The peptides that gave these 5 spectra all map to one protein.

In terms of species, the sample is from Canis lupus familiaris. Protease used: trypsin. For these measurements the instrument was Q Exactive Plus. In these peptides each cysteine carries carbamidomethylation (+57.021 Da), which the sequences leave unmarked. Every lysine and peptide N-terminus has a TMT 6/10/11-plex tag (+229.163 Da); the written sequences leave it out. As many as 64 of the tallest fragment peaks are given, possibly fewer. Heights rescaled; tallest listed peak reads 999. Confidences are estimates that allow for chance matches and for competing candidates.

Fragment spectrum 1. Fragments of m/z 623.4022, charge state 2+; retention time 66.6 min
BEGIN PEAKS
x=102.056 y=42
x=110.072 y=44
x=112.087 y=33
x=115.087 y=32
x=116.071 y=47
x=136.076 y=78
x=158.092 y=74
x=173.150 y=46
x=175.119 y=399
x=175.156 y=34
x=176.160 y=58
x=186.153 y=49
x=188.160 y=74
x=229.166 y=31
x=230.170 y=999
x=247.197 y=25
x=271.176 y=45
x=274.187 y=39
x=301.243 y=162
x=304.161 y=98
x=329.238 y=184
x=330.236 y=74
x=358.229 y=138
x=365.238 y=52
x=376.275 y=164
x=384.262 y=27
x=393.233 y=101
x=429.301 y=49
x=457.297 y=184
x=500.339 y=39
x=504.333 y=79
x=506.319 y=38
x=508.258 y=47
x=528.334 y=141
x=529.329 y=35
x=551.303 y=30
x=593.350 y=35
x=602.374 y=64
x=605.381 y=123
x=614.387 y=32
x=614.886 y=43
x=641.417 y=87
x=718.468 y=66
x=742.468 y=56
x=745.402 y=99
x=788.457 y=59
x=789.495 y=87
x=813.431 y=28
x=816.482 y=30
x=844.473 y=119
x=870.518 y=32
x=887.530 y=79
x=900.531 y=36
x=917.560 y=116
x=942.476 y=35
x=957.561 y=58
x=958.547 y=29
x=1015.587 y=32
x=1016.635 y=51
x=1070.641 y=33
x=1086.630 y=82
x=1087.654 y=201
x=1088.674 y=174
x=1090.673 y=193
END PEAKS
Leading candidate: VQALTQK
Match confidence: 0.99
Ion assignments:
| m/z | ion |
|---|---|
| 230.170 | intact tag |
| 301.243 | a1 |
| 329.238 | b1 |
| 376.275 | y1 |
| 429.301 | a2 |
| 457.297 | b2 |
| 500.339 | a3 |
| 504.333 | y2 |
| 528.334 | b3 |
| 605.381 | y3 |
| 614.886 | prec-17(2+) |
| 641.417 | b4 |
| 718.468 | y4 |
| 742.468 | b5 |
| 789.495 | y5 |
| 870.518 | b6 |
| 900.531 | y6-17 |
| 917.560 | y6 |
Probable co-eluting peptide: QVSSGGVLLR, 2+, precursor 622.88. Ions: y1 175.119, b6 745.402, y8 788.457, b7 844.473, y9 887.530, b8 957.561, b9 1070.641

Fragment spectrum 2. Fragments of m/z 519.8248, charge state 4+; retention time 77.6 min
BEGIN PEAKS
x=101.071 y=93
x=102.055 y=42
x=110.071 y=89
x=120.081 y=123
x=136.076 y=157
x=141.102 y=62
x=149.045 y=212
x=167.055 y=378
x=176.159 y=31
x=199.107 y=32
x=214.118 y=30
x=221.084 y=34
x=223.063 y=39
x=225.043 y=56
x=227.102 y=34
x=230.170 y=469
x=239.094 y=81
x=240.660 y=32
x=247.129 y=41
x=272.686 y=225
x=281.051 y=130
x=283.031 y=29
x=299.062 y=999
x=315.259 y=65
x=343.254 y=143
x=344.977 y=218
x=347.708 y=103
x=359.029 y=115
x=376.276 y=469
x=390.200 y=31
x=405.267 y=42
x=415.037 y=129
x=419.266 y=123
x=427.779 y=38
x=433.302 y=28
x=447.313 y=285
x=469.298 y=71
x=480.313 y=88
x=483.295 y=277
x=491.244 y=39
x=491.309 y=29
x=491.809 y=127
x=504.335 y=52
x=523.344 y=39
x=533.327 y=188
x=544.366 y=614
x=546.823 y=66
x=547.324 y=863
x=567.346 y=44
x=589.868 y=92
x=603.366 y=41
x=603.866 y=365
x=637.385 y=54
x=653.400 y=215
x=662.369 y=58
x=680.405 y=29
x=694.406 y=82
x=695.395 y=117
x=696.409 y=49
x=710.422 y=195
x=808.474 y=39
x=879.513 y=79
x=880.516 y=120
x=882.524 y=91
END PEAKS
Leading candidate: KSYQQIVNIPAK
Match confidence: 0.99
Ion assignments:
| m/z | ion |
|---|---|
| 101.071 | imm. Q |
| 136.076 | imm. Y |
| 214.118 | internal VN |
| 230.170 | intact tag |
| 272.686 | y3(2+) |
| 376.276 | y1 |
| 419.266 | b3(2+) |
| 447.313 | y2 |
| 483.295 | b4(2+) |
| 544.366 | y3 |
| 547.324 | b5(2+) |
| 603.866 | b6(2+) |
| 653.400 | b7(2+) |
| 710.422 | b8(2+) |

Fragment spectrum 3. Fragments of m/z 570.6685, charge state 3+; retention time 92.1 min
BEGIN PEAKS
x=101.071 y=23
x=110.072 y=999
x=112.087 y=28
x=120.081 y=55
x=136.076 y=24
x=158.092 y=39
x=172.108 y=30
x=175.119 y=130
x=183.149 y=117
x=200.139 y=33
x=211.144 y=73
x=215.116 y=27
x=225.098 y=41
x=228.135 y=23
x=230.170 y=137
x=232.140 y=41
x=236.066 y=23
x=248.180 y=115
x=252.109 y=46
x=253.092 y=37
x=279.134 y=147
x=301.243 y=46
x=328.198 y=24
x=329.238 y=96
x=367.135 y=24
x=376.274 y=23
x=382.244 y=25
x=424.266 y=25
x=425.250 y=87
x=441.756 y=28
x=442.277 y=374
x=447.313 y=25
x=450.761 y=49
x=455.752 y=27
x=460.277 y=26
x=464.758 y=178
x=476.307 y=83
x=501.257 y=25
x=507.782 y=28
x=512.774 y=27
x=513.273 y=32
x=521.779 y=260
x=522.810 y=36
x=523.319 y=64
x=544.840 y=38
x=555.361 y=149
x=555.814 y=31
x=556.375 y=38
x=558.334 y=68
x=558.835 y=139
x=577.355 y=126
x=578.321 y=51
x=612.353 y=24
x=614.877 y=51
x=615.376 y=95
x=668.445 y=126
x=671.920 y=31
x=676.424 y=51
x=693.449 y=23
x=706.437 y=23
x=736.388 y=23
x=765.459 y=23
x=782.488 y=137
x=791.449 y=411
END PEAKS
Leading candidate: VFTVDHNLLPIGR
Match confidence: 0.99
Ion assignments:
| m/z | ion |
|---|---|
| 110.072 | imm. H |
| 112.087 | imm. R-17 |
| 120.081 | imm. F |
| 158.092 | y1-17 |
| 175.119 | y1 |
| 183.149 | internal LP-28 |
| 200.139 | internal NL-28 |
| 211.144 | internal LP |
| 215.116 | y2-17 |
| 225.098 | internal DH-28 |
| 228.135 | internal NL |
| 230.170 | intact tag |
| 232.140 | y2 |
| 252.109 | internal HN |
| 253.092 | internal DH |
| 301.243 | a1 |
| 328.198 | y3-17 |
| 329.238 | b1 |
| 367.135 | internal DHN |
| 424.266 | y4-18 |
| 425.250 | y4-17 |
| 442.277 | y4 |
| 455.752 | b6-18(2+) |
| 460.277 | y8(2+) |
| 464.758 | b6(2+) |
| 476.307 | b2 |
| 512.774 | b7-18(2+) |
| 513.273 | b7-18(2+) M+1 |
| 521.779 | b7(2+) |
| 555.361 | y5 |
| 577.355 | b3 |
| 578.321 | b8(2+) |
| 668.445 | y6 |
| 676.424 | b4 |
| 765.459 | y7-17 |
| 782.488 | y7 |
| 791.449 | b5 |

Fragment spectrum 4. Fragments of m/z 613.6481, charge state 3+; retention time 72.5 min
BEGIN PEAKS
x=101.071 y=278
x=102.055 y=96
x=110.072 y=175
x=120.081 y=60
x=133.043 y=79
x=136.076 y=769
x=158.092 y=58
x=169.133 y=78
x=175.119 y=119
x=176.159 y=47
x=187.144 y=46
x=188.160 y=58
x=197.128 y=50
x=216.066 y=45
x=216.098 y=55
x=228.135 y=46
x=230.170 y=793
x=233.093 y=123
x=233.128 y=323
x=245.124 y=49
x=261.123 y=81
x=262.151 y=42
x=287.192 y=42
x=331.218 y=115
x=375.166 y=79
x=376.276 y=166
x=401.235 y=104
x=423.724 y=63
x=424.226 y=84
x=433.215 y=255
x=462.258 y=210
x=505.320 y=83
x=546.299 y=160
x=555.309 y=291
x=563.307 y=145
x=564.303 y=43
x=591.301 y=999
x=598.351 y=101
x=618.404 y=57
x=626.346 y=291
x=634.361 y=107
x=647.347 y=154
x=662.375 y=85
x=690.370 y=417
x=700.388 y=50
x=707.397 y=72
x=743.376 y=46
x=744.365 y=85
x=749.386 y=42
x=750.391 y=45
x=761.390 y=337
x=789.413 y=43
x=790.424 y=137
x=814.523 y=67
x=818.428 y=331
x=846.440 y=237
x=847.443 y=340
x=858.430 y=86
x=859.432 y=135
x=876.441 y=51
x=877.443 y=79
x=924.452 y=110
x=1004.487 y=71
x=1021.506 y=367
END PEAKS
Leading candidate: TMEVQPYNTIGNSR
Match confidence: 0.99
Ion assignments:
| m/z | ion |
|---|---|
| 101.071 | imm. Q |
| 102.055 | imm. E |
| 136.076 | imm. Y |
| 158.092 | y1-17 |
| 175.119 | y1 |
| 216.098 | internal NT |
| 228.135 | internal VQ |
| 230.170 | intact tag |
| 233.128 | internal PY-28 |
| 245.124 | y2-17 |
| 261.123 | internal PY |
| 262.151 | y2 |
| 331.218 | b1 |
| 375.166 | internal PYN |
| 433.215 | y4 |
| 462.258 | b2 |
| 546.299 | y5 |
| 563.307 | a3 |
| 591.301 | b3 |
| 647.347 | y6 |
| 662.375 | a4 |
| 690.370 | b4 |
| 743.376 | y7-18 |
| 744.365 | y7-17 |
| 761.390 | y7 |
| 818.428 | b5 |
| 924.452 | y8 |
| 1004.487 | y9-17 |
| 1021.506 | y9 |

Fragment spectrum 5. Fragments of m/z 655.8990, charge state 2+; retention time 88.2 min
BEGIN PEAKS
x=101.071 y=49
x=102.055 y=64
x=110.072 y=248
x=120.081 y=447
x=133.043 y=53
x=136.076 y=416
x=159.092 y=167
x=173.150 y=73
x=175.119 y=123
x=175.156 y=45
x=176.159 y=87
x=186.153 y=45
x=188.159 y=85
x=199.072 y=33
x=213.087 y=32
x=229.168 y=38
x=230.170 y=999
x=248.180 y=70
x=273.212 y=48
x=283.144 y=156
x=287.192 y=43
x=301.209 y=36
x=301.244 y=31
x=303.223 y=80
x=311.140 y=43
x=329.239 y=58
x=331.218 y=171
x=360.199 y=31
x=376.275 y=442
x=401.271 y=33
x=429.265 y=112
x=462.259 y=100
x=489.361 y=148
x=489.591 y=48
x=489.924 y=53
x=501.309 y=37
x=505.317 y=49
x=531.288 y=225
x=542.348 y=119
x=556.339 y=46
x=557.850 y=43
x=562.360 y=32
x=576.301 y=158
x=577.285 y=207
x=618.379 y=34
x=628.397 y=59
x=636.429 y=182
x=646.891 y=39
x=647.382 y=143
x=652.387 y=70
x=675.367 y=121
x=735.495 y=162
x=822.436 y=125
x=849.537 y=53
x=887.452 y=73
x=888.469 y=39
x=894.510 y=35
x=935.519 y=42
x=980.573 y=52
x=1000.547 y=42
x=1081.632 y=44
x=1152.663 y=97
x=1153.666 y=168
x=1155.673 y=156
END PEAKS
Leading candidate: TMNVFLK
Match confidence: 0.99
Ion assignments:
| m/z | ion |
|---|---|
| 120.081 | imm. F |
| 230.170 | intact tag |
| 303.223 | a1 |
| 331.218 | b1 |
| 376.275 | y1 |
| 462.259 | b2 |
| 489.361 | y2 |
| 576.301 | b3 |
| 636.429 | y3 |
| 646.891 | prec-18(2+) |
| 647.382 | prec-17(2+) |
| 675.367 | b4 |
| 735.495 | y4 |
| 822.436 | b5 |
| 849.537 | y5 |
| 935.519 | b6 |
| 980.573 | y6 |

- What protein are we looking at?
  Complement C3 (C3, A0A8C0NYP3).